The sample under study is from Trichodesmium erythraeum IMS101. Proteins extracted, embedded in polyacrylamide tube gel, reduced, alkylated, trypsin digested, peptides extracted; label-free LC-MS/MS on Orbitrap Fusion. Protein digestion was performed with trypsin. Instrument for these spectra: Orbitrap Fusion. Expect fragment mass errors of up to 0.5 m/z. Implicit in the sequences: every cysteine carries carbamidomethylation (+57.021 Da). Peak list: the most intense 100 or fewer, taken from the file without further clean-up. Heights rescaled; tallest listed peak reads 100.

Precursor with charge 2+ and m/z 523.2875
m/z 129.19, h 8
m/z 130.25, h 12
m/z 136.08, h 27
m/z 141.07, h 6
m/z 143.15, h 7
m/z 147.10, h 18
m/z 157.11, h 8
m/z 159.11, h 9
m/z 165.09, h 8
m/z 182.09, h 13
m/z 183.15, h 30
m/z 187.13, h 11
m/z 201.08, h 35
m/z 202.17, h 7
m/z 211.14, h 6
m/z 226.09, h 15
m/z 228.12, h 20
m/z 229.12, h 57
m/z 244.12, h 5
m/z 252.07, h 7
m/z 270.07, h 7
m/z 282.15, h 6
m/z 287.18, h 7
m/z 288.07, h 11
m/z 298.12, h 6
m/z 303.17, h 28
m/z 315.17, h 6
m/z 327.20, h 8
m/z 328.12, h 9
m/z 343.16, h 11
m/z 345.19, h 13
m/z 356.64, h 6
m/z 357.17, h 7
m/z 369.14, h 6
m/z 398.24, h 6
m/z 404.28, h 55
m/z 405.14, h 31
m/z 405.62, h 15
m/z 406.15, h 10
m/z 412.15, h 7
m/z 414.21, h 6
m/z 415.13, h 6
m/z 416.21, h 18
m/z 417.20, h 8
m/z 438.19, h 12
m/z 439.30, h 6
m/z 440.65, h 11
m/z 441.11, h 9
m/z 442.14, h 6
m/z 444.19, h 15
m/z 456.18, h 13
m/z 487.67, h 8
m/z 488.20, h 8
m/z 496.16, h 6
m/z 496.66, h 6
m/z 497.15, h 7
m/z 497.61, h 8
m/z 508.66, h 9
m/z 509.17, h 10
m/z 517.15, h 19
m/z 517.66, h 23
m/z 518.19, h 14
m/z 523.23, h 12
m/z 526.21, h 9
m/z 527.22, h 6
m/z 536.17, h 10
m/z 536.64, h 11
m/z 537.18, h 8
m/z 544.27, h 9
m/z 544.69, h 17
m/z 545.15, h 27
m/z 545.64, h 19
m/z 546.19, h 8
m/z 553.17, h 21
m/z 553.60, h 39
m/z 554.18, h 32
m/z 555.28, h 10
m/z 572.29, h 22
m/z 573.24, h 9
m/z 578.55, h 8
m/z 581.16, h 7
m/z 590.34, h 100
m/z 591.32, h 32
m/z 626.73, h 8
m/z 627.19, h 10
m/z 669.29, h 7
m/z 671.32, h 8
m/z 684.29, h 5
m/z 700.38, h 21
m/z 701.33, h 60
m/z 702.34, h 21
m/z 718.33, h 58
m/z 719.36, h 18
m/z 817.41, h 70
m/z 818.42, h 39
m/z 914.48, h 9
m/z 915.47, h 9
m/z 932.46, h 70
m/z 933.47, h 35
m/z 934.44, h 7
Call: LDVQWTGVK (99%)
Mods: none | Elemental formula: C48H76N12O14 | Intensity explained: 44% | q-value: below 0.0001 | From protein: Oxidoreductase, molybdopterin binding (Tery_2603, Q111M6) | Location: 82-90 | Organism: Trichodesmium erythraeum | Observed mass: 1044.560 Da | Residues the ladder does not order: G7-V8
Identified fragments: 590.34 -> y5; 817.41 -> y7; 932.46 -> y8; 718.33 -> y6; 229.12 -> b2; 404.28 -> y4; 818.42 -> y7 isotope; 933.47 -> y8 isotope; 201.08 -> a2; 591.32 -> y5 isotope; 303.17 -> y3; 572.29 -> y5-H2O; 700.38 -> y6-H2O; 228.12 -> y2-H2O; 719.36 -> y6 isotope; 147.10 -> y1; 456.18 -> b4; 438.19 -> b4-H2O; 328.12 -> b3; 159.11 -> imm. W; 914.48 -> y8-H2O; 211.14 -> b2-H2O